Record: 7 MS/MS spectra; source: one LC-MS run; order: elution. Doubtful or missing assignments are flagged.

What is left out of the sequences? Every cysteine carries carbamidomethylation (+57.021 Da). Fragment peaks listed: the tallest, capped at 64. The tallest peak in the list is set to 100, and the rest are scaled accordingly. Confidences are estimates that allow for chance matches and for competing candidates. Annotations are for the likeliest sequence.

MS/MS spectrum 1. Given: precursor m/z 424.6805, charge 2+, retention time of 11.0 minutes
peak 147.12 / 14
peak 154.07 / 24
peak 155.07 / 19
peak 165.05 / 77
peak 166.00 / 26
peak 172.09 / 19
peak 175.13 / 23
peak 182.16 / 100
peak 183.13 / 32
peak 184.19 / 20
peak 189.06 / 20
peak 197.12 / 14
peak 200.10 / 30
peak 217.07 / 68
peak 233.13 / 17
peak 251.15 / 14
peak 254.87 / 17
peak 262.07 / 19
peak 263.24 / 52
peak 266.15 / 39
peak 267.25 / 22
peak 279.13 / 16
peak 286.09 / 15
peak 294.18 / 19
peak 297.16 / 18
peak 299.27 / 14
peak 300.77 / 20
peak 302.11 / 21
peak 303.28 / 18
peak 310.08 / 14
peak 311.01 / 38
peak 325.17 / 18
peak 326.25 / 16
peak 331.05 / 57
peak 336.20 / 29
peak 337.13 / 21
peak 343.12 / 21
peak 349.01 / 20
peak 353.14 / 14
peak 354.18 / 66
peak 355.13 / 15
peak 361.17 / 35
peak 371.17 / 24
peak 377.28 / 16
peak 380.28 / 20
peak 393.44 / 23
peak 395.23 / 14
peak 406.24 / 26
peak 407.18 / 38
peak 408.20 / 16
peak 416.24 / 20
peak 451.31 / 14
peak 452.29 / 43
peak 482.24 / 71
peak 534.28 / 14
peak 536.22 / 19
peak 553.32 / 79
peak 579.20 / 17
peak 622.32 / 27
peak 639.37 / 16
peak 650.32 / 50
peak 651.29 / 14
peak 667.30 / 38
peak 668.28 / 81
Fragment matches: 182.16 (y1 +Y) | 217.07 (b2 +SE) | 354.18 (b3 +H) | 482.24 (b4 +Q) | 553.32 (b5 +A) | 667.30 (b6 +N) | 279.13 (y2-NH3) | 336.20 (b3-H2O) | 536.22 (b5-NH3) | 189.06 (a2) | 355.13 (b3 13C)
Best match: SEHQANY (strong, 95%)
Termini: one end was not made by the enzyme
Order not fixed by the main ion series: S1-E2

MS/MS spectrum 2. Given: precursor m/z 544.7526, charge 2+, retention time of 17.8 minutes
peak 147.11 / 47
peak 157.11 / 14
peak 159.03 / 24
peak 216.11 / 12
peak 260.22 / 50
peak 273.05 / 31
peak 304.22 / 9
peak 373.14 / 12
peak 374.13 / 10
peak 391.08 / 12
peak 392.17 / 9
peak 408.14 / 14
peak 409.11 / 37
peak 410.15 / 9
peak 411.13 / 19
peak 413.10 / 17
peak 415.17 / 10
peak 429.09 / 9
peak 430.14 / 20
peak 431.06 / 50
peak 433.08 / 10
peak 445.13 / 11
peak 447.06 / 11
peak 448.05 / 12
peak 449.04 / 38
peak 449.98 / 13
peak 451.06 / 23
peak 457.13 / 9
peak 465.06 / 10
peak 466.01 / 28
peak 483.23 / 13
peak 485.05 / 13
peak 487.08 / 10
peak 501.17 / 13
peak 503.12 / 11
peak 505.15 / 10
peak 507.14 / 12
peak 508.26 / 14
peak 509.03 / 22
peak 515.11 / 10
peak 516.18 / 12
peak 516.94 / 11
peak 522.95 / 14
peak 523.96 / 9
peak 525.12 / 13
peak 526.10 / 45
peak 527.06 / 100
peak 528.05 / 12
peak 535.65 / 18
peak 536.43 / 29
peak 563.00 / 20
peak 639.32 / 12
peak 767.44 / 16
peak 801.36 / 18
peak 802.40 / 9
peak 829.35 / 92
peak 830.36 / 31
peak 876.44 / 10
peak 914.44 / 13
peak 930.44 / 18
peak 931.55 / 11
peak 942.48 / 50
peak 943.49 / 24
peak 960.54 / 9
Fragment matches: 147.11 (y1 +K) | 260.22 (y2 +L) | 411.13 (y3 +E[+21.9819]) | 639.32 (y5 +NN) | 767.44 (y6 +Q) | 930.44 (y7 +Y) | 159.03 (b2 +GT) | 829.35 (b7) | 942.48 (b8 +L) | 508.26 (y4-NH3) | 304.22 (b3-H2O) | 801.36 (a7) | 914.44 (a8) | 535.65 (parent-H2O^2) | 830.36 (b7 13C) | 931.55 (y7 13C) | 943.49 (b8 13C)
Best match: GTYQNNELK, carrying a sodium ion in place of a proton (+21.982 Da) at an undetermined site (strong, 90%)

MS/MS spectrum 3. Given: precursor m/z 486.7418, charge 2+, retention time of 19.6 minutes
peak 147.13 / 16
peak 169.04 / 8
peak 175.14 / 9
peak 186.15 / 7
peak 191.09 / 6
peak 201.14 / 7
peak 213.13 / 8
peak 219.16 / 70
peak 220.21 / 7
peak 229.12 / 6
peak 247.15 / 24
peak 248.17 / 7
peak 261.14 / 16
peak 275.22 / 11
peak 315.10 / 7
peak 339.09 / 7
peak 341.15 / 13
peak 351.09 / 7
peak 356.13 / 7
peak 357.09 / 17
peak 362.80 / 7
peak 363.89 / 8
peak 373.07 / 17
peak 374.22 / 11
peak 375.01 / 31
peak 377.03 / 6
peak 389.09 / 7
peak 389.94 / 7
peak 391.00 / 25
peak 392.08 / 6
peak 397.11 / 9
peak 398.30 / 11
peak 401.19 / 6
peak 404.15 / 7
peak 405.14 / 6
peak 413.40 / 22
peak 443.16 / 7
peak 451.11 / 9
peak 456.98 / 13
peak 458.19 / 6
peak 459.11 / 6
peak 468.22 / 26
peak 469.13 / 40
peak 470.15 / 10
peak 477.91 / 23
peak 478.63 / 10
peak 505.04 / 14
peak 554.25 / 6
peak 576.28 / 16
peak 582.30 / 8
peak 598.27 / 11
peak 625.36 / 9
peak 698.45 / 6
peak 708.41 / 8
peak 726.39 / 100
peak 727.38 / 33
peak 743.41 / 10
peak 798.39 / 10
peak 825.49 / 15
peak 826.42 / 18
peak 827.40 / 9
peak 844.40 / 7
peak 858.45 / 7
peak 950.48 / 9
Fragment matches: 147.13 (y1 +K) | 275.22 (y3 +GA) | 625.36 (y6 +QAE[+21.9819]) | 726.39 (y7 +T) | 363.89 (y7^2) | 825.49 (y8 +V) | 413.40 (y8^2) | 247.15 (b2 +FV) | 698.45 (b6) | 826.42 (b8 +GA) | 201.14 (y2-NH3) | 708.41 (y7-H2O) | 229.12 (b2-H2O) | 219.16 (a2) | 798.39 (a8) | 477.91 (parent-H2O^2) | 727.38 (y7 13C) | 827.40 (b8 13C)
Best match: FVTQAEGAK with a sodium ion in place of a proton (+21.982 Da); the site is not settled (strong, 90%)

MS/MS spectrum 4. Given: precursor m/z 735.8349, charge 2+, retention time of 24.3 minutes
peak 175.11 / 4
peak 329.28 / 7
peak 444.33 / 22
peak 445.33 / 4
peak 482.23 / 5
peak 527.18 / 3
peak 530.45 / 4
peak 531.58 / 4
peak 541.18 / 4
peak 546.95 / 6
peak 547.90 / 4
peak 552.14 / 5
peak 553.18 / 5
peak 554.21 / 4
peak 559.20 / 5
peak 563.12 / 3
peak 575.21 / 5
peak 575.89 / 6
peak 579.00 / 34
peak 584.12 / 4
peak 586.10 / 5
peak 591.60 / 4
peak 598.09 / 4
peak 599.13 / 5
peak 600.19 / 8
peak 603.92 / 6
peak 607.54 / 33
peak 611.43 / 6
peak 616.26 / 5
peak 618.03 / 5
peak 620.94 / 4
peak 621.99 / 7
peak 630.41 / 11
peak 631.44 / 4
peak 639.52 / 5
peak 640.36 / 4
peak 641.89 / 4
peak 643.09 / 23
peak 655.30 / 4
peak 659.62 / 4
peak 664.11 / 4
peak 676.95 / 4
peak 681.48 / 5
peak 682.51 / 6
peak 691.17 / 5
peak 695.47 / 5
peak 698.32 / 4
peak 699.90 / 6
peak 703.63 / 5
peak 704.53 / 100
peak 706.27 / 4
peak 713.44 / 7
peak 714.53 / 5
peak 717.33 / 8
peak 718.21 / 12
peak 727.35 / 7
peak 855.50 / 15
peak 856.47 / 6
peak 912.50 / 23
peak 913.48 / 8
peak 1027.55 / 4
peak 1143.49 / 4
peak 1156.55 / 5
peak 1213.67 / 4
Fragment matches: 175.11 (y1 +R) | 444.33 (y4 +P[+15.9949]GV) | 630.41 (y6 +GE) | 855.50 (y8 +PQ) | 912.50 (y9 +G) | 530.45 (y10^2 +M[+15.9949]) | 1156.55 (y11 +P) | 579.00 (y11^2) | 1213.67 (y12 +G) | 607.54 (y12^2) | 643.09 (y13^2 +A) | 559.20 (b6) | 616.26 (b7 +G) | 713.44 (b8 +P) | 1027.55 (b11 +QGE) | 541.18 (b6-H2O) | 445.33 (y4 13C) | 631.44 (y6 13C) | 856.47 (y8 13C) | 913.48 (y9 13C)
Best match: GEAGPM[+15.9949]GPQGEP[+15.9949]GVR (moderate, 70%); anything else (very weak, 30%)

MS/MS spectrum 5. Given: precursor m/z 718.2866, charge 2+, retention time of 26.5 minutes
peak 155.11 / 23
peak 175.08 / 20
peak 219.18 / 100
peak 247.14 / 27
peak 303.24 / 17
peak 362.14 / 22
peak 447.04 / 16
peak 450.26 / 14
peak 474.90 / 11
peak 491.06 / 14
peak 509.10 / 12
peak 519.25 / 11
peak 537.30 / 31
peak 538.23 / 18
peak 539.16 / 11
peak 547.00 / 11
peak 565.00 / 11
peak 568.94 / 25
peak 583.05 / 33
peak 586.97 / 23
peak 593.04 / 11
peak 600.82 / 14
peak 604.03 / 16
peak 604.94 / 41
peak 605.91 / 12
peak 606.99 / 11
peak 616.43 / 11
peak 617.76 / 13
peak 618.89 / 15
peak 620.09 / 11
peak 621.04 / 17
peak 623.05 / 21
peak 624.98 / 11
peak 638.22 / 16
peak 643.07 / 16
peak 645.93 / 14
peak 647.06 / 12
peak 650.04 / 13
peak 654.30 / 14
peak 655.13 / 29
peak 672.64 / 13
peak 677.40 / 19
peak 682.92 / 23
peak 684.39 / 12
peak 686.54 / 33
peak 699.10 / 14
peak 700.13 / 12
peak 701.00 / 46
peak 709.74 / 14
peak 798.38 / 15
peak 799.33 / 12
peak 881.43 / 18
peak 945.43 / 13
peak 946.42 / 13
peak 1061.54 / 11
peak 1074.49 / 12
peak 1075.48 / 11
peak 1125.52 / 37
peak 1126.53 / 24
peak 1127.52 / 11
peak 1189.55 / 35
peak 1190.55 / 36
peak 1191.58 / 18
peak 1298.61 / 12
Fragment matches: 175.08 (y1 +R) | 303.24 (y2 +Q) | 450.26 (y3 +F) | 537.30 (y4 +S) | 945.43 (y7 +MNM[+31.9898]) | 1074.49 (y8 +E) | 1189.55 (y9 +D) | 247.14 (b2 +M[+15.9949]V) | 362.14 (b3 +D) | 491.06 (b4 +E) | 519.25 (y4-H2O) | 219.18 (a2)
Best match: M[+15.9949]VDEMNM[+31.9898]SFQR (moderate, 75%); M[+15.9949]VDEM[+31.9898]NMSFQR (very weak, 10%)

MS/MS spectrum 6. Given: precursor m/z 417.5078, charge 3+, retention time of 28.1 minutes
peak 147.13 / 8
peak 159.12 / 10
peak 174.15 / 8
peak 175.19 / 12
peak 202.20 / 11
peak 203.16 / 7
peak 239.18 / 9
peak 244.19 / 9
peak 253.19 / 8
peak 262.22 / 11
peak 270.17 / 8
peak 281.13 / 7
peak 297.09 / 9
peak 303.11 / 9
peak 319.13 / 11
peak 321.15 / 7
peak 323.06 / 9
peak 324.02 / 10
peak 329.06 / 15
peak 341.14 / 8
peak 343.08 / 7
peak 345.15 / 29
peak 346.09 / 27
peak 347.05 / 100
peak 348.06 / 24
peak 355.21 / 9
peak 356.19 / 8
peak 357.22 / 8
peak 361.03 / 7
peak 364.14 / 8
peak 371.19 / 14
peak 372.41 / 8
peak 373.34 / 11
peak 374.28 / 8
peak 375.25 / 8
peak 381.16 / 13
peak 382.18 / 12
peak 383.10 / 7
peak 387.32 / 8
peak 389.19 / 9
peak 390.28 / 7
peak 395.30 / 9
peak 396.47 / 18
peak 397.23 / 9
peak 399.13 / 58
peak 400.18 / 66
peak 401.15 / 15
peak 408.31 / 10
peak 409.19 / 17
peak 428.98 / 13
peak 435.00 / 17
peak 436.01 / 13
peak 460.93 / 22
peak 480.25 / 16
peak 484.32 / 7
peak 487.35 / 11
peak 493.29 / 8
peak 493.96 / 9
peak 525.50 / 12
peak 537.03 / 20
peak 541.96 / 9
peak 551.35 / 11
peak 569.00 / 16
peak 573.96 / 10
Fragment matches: nothing assigned
Best match: unknown

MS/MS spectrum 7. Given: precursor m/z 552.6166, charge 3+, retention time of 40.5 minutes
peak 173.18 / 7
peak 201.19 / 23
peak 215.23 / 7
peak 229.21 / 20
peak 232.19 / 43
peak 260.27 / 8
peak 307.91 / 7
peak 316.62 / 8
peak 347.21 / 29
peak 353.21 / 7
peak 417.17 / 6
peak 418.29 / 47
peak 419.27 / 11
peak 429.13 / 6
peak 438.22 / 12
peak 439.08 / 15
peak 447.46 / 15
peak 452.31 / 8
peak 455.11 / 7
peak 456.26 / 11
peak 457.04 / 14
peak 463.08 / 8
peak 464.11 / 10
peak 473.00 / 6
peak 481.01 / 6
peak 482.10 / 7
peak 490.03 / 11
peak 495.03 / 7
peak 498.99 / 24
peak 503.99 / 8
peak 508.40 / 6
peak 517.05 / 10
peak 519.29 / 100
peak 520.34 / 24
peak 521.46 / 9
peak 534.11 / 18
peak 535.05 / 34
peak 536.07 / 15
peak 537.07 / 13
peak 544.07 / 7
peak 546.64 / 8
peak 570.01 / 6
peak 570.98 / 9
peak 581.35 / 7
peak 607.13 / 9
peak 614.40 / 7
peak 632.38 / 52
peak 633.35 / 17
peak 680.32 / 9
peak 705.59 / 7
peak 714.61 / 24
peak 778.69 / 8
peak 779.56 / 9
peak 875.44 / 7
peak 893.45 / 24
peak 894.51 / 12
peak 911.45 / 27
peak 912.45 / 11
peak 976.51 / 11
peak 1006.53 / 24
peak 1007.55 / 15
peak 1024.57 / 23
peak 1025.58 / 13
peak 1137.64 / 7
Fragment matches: 232.19 (y2 +GR) | 347.21 (y3 +N[+0.9840]) | 418.29 (y4 +A) | 519.29 (y5 +T) | 260.27 (y5^2) | 632.38 (y6 +L) | 976.51 (y10) | 607.13 (y12^2 +HV) | 714.61 (y14^2 +SQ) | 229.21 (b2 +VE) | 581.35 (b5 +SQH) | 680.32 (b6 +V) | 911.45 (b9 +GSS) | 456.26 (b9^2) | 1024.57 (b10 +I) | 1137.64 (b11 +L) | 215.23 (y2-NH3) | 614.40 (y6-H2O) | 705.59 (y14-H2O^2) | 893.45 (b9-H2O) | 1006.53 (b10-H2O) | 503.99 (b10-H2O^2) | 201.19 (a2) | 546.64 (parent-H2O^3) | 419.27 (y4 13C) | 520.34 (y5 13C) | 633.35 (y6 13C) | 894.51 (b9-H2O 13C) | 912.45 (b9 13C) | 1007.55 (b10-H2O 13C) | 1025.58 (b10 13C)
Best match: VESQHVGSSILTAN[+0.9840]GR (very strong, 99%)
Order not fixed by the main ion series: V1-E2, S3-Q4, G7-S9, G15-R16

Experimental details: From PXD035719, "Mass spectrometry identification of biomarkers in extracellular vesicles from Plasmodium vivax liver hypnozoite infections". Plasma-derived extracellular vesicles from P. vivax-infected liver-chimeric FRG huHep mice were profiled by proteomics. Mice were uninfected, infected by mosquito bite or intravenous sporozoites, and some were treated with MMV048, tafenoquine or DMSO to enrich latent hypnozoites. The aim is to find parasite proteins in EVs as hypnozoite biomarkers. Plasma EVs isolated by size-exclusion chromatography, digested with PreOmics kit, analysed on EASY-nLC 1200 with Orbitrap Fusion Lumos, DDA, 90 min gradient. Digestion of the proteins employed trypsin. Peptides were fragmented with HCD and the spectra were recorded on Orbitrap Fusion Lumos. The fragment scans are low resolution (about ±0.5 m/z).